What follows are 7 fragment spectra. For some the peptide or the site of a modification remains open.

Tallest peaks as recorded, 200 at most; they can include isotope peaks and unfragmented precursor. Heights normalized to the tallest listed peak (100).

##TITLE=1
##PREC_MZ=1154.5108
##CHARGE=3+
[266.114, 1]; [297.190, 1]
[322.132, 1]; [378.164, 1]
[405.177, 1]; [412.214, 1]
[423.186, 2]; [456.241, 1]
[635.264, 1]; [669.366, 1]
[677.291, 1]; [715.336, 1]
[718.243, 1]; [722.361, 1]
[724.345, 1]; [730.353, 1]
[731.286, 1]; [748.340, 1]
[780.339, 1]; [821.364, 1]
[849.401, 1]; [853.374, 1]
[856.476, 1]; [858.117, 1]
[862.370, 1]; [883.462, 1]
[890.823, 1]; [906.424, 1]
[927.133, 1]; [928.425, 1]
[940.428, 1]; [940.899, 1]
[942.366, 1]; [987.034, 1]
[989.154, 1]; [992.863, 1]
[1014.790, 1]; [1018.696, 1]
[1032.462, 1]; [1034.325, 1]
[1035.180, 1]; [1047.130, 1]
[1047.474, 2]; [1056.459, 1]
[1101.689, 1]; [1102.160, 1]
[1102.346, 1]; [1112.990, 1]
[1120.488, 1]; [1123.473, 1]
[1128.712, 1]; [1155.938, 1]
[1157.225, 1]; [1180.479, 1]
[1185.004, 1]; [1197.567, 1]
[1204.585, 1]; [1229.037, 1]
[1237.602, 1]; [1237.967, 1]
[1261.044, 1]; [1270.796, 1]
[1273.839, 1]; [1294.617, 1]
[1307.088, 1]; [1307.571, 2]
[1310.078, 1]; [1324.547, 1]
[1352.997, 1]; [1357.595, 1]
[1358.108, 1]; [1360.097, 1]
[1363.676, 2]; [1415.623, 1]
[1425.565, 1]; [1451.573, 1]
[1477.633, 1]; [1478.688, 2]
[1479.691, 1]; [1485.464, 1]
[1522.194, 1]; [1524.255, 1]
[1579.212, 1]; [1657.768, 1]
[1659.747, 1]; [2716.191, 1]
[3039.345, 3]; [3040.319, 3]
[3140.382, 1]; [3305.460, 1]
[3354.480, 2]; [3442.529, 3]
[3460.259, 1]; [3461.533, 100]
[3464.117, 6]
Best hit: TGYTPDITGTSC[+57.0215]VDLNEC[+57.0215]NQAPKPC[+57.0215]N[+0.9840]FIC[+57.0215]K (unlikely); else TGYTPDITGTSC[+57.0215]VDLNEC[+57.0215]N[+0.9840]QAPKPC[+57.0215]NFIC[+57.0215]K (unlikely); else TGYTPDITGTSC[+57.0215]VDLN[+0.9840]EC[+57.0215]NQAPKPC[+57.0215]NFIC[+57.0215]K (unlikely); else TGYTPDITGTSC[+57.0215]VDLNEC[+57.0215]NQ[+0.9840]APKPC[+57.0215]NFIC[+57.0215]K (unlikely)
The site of the modification is ambiguous.
Peak assignments for the first candidate:
b4-H2O 405.177
b4 423.186
b6 635.264
b7-H2O 730.353
b7 748.340
b8 849.401
b9 906.424
y15++ 940.899
y22++ 1307.088
y23++ 1357.595
y23++ M+1 1358.108
y11 1363.676
y26 3039.345
y27 3140.382
parent 3461.533

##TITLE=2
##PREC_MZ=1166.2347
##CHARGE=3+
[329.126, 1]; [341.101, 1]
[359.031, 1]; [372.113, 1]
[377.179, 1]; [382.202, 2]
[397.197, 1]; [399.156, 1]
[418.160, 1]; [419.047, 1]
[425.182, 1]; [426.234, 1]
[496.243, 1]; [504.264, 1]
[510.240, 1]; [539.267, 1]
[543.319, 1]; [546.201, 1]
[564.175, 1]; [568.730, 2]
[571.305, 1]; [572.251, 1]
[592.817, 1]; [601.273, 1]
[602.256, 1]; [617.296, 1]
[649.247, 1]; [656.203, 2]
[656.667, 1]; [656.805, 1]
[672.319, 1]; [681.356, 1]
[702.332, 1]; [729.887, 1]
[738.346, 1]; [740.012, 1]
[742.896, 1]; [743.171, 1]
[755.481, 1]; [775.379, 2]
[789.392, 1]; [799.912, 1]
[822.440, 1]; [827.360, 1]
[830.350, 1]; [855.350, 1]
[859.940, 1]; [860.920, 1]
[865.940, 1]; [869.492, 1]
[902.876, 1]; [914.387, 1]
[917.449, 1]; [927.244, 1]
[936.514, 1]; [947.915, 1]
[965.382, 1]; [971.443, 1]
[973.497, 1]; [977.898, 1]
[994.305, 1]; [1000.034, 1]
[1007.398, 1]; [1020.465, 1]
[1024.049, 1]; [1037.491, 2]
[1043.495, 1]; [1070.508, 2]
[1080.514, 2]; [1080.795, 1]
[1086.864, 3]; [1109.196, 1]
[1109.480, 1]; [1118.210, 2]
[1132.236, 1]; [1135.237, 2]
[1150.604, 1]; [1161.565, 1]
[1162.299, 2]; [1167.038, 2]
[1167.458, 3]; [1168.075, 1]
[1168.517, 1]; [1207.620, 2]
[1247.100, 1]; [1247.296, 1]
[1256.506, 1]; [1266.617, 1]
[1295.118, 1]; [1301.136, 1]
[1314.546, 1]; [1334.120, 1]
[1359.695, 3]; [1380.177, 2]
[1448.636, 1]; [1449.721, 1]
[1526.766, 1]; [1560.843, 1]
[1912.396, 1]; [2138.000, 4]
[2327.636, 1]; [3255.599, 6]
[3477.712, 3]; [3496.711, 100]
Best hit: IEPSSSHVAEGQTLDLN[+0.9840]C[+57.0215]VVPGQAHAQVTWHK (possible)
Peak assignments:
y7-H2O++ 426.234
b5-H2O 496.243
b10-H2O++ 510.240
y4 571.305
b6 601.273
y13++ 729.887
b7 738.346
y17++ 973.497
b10 1037.491
y23++ 1295.118
y12 1359.695
y25++ 1380.177
y28-H2O++ 1526.766
b20 2138.000
parent 3496.711

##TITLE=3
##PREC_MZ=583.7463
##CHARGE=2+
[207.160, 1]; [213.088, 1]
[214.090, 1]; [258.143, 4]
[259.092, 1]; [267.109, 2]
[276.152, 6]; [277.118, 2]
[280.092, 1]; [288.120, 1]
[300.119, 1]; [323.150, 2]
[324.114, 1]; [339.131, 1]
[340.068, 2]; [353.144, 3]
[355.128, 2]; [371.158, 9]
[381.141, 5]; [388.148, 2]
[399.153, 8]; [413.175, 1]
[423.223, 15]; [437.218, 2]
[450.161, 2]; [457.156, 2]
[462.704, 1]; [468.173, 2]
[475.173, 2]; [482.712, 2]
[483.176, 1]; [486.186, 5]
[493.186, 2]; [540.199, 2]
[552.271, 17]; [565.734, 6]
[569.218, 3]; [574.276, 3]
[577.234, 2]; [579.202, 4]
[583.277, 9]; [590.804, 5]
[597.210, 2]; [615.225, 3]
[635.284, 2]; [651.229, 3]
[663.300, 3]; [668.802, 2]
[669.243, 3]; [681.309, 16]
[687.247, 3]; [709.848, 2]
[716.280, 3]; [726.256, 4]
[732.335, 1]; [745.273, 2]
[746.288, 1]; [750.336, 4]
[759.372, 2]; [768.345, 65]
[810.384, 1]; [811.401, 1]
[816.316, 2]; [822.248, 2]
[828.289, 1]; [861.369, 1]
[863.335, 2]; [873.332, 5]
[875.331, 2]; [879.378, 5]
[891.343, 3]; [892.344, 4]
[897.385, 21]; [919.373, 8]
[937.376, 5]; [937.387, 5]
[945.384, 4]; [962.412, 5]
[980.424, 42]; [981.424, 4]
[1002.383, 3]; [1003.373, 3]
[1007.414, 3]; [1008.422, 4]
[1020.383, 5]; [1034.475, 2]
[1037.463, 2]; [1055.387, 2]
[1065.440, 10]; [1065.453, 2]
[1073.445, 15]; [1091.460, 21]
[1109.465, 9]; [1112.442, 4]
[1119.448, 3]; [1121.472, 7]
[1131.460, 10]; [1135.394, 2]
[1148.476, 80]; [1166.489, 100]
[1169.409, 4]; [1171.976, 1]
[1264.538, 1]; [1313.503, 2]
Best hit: GETE[-18.0106]SEEFEK (possible); else GET[-18.0106]ESEEFEK (possible)
The site of the modification is ambiguous.
Peak assignments for the first candidate:
y2-H2O 258.143
y2 276.152
b3 288.120
int. TE[-18.0106]S 300.119
a4 371.158
b4-H2O 381.141
b4 399.153
y3 423.223
int. E[-18.0106]SEE 457.156
b5-H2O 468.173
b5 486.186
y4 552.271
b6-H2O 597.210
b6 615.225
y5-H2O 663.300
y5 681.309
b7-H2O 726.256
y6-H2O 750.336
y6 768.345
y7-H2O 861.369
b8-H2O 873.332
y7 879.378
b8 891.343
y8-H2O 962.412
y8 980.424
y8 M+1 981.424
b9-H2O 1002.383
b9 1020.383
y9-H2O 1091.460
y9 1109.465
parent 1166.489

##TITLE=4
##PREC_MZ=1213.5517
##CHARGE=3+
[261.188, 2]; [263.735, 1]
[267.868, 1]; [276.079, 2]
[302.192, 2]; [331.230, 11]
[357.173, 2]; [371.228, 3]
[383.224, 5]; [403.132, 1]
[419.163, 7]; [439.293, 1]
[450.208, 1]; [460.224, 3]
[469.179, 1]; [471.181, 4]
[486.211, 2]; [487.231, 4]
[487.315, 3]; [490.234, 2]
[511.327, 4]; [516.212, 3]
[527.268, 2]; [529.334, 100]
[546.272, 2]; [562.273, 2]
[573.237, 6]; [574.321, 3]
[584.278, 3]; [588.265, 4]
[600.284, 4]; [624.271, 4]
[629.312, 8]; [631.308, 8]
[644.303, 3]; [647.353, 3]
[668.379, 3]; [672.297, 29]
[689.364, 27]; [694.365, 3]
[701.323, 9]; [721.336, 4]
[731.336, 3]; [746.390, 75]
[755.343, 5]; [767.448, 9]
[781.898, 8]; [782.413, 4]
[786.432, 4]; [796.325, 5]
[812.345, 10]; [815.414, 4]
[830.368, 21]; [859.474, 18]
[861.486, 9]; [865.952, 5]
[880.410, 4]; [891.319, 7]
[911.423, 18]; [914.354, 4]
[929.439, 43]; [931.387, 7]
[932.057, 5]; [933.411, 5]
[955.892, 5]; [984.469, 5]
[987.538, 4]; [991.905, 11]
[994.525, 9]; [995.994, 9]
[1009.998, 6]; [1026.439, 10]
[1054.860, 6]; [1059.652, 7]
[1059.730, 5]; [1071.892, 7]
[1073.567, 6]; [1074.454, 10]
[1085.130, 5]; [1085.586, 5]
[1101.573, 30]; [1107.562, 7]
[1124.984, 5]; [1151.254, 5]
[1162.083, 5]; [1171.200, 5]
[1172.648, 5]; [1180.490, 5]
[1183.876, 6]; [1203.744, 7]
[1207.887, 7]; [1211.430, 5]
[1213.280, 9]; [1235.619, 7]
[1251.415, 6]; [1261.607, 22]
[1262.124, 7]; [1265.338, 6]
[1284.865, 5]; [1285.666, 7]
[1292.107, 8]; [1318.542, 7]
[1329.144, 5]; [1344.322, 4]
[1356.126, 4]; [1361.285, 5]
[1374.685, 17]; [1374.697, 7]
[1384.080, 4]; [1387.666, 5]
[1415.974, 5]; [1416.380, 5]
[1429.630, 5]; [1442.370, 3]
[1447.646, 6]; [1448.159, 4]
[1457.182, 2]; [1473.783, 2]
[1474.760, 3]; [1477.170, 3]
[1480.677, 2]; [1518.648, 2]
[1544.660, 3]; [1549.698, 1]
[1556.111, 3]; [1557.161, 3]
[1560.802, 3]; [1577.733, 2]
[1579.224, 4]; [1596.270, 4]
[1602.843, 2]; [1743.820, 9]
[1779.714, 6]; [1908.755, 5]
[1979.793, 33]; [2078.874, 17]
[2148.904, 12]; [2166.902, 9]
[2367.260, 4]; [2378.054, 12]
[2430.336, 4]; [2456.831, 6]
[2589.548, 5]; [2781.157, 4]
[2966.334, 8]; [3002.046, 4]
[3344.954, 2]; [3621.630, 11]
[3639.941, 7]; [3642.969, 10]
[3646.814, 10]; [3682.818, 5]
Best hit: VQEEWGTVC[+57.0215]NN[+0.9840]GWSMEAVSVIC[+57.0215]NQLGC[+57.0215]PTAIK (probable); else VQEEWGTVC[+57.0215]N[+0.9840]NGWSMEAVSVIC[+57.0215]NQLGC[+57.0215]PTAIK (unlikely)
The site of the modification is ambiguous.
Monoisotopic mass: 3637.6310 Da
Intensity explained: 48%
Peak assignments for the first candidate:
y3 331.230
b3 357.173
int. SMEA 419.163
int. SVIC[+57.0215] 460.224
int. VIC[+57.0215]N 487.231
y5-H2O 511.327
y5 529.334
y11++ 631.308
a5 644.303
b5 672.297
y6 689.364
y7 746.390
b7 830.368
y8 859.474
y16++ 865.952
b8-H2O 911.423
b8 929.439
y9 987.538
y18++ 995.994
y10 1101.573
parent-NH3+++ 1207.887
y11 1261.607
b11 1318.542
y12 1374.685
y14 1560.802
b15 1779.714
b16 1908.755
b17 1979.793
b18 2078.874
b21 2378.054

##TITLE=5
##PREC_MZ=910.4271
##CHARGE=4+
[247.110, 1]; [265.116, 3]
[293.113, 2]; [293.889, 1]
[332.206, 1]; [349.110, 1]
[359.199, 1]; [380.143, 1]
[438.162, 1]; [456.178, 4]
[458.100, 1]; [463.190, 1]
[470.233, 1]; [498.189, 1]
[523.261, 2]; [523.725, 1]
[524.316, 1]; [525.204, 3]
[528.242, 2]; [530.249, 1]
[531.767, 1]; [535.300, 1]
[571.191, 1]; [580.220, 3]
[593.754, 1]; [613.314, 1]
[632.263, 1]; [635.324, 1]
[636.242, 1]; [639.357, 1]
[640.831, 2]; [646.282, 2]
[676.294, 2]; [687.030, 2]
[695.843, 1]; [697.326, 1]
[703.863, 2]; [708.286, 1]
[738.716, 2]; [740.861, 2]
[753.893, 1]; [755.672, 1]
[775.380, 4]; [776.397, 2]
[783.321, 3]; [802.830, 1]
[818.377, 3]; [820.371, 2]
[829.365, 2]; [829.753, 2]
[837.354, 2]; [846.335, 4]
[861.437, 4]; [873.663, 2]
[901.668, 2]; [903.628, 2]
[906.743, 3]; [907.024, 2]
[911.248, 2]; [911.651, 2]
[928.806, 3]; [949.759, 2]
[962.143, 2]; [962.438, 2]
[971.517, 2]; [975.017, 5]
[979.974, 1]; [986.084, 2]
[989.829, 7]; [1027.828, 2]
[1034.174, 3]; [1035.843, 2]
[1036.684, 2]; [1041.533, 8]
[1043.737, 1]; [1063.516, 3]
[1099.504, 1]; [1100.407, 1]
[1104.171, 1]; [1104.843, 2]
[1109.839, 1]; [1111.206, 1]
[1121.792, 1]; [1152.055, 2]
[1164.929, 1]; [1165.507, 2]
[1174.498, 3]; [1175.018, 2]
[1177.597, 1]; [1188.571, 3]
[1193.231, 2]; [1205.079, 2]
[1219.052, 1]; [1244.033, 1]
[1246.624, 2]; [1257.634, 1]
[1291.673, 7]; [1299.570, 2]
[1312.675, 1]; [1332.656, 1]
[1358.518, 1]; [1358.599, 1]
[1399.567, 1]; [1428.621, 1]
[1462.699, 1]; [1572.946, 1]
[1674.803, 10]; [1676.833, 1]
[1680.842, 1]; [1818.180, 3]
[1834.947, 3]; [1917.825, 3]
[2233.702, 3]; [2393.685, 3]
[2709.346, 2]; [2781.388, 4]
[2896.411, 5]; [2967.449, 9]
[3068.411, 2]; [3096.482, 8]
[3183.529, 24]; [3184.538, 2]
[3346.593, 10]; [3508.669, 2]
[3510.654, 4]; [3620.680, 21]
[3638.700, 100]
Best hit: EYYSEADASHC[+57.0215]IHQILESVN[+0.9840]HIHQHDIVHR (probable)
Monoisotopic mass: 3637.6757 Da
Intensity explained: 55%
Peak assignments:
a2 265.116
b2 293.113
b3-H2O 438.162
b3 456.178
b4-H2O 525.204
y5 639.357
y11++ 703.863
b14-H2O++ 837.354
b14++ 846.335
y14++ 861.437
y25+++ 989.829
y8 1041.533
b28+++ 1109.839
b20-H2O++ 1165.507
b20++ 1174.498
y10 1291.673
b22++ 1299.570
y15 1834.947
b16 1917.825
y23 2781.388
y24 2896.411
y25 2967.449
y26 3096.482
y27 3183.529
y27 M+1 3184.538
y28 3346.593
parent 3638.700

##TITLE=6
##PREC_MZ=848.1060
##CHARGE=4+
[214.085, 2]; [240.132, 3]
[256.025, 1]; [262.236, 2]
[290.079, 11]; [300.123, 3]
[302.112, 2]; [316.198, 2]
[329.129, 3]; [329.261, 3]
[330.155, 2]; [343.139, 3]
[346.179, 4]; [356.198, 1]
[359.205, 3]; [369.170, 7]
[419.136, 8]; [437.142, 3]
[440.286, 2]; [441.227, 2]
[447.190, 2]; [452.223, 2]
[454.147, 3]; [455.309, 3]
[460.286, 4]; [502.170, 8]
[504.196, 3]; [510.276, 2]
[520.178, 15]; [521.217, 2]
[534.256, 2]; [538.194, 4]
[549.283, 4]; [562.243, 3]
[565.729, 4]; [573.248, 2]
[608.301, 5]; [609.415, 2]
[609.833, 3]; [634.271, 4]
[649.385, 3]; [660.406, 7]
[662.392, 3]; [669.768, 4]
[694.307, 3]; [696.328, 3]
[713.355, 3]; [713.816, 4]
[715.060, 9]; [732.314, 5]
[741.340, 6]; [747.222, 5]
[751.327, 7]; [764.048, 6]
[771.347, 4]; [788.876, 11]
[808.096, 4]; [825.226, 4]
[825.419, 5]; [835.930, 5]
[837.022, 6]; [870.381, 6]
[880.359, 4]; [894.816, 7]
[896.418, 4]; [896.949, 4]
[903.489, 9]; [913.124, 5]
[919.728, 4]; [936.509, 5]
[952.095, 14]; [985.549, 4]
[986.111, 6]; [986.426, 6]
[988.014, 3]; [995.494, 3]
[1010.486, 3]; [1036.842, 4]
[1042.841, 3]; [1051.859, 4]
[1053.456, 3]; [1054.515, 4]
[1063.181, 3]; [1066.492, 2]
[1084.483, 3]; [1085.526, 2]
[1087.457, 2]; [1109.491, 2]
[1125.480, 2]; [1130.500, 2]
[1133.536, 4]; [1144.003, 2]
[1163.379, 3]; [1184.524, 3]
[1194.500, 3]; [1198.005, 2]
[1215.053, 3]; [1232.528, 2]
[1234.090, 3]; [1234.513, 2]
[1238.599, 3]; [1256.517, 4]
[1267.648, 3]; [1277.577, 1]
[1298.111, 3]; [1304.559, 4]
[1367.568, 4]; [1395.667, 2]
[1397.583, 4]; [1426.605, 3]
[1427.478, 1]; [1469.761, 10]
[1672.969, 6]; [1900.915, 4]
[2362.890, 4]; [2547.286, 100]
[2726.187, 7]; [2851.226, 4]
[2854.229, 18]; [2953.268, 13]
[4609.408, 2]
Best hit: EC[+57.0215]FTPFVN[+0.9840]GSFFEHDGQPYC[+57.0215]EVHYHER (likely)
Peak assignments:
b2 290.079
b3-H2O 419.136
b3 437.142
y3 441.227
b4-H2O 520.178
b4 538.194
y5 741.340
y20+++ 837.022
y26+++ 1087.457
y17++ 1125.480
y21++ 1304.559
y23++ 1426.605
y24 2953.268

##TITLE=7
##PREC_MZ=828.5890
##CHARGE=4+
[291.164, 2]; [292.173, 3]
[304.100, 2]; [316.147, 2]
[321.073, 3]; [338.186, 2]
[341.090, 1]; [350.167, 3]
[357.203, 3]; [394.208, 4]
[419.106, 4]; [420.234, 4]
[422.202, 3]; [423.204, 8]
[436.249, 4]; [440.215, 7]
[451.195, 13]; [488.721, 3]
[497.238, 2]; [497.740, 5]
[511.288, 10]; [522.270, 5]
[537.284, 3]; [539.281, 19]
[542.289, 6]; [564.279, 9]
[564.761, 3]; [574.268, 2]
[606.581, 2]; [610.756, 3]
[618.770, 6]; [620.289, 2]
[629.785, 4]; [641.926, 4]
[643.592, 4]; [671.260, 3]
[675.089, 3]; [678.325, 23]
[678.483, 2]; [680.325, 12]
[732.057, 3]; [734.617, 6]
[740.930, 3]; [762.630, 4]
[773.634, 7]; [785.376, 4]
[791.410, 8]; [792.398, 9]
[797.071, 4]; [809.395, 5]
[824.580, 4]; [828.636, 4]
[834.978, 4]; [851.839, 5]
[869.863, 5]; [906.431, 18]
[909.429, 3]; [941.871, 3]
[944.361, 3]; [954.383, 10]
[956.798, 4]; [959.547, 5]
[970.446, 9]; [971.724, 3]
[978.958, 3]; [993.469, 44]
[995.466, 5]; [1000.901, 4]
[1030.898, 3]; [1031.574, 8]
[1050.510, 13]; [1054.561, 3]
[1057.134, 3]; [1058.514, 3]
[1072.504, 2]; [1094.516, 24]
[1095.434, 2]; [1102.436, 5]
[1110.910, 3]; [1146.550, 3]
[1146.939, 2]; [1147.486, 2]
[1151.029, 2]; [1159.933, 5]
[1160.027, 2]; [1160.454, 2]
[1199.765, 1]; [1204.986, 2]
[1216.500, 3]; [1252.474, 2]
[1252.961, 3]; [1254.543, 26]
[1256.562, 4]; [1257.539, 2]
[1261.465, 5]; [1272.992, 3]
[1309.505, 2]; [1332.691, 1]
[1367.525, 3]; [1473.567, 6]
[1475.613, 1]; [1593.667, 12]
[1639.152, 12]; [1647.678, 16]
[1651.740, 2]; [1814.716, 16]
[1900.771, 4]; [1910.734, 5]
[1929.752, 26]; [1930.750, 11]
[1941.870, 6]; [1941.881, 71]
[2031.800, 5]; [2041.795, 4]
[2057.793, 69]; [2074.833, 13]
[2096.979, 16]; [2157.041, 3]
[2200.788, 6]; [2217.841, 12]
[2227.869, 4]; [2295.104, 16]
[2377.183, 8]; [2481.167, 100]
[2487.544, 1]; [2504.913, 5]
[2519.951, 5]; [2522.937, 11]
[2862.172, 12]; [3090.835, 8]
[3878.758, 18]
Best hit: C[+119.0041]PPGFTQHHTSC[+57.0215]IDNNEC[+57.0215]TSDINLC[+57.0215]GSK (unlikely)
Peak assignments:
y3 291.164
y4 451.195
y9-NH3++ 488.721
y9++ 497.238
y5 564.279
y11-H2O++ 618.770
b16+++ 643.592
y6 678.325
b19+++ 773.634
y7 791.410
y8 906.431
b24+++ 954.383
y9 993.469
y10 1094.516
b19++ 1159.933
b21-NH3++ 1252.474
y11 1254.543
y14-H2O 1593.667
b15 1814.716
b16-H2O 1910.734
b17 2057.793
b18-NH3 2200.788
b18 2217.841

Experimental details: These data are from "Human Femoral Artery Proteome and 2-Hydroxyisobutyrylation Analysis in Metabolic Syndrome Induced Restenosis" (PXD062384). The sample material stems from Homo sapiens. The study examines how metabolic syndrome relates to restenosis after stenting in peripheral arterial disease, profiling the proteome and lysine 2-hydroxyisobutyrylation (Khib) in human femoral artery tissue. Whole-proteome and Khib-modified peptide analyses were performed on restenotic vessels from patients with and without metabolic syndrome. Enzyme used for proteolysis: trypsin. Data acquired on timsTOF Pro. Fragment peaks have been charge-reduced to 1+ wherever their charge could be determined.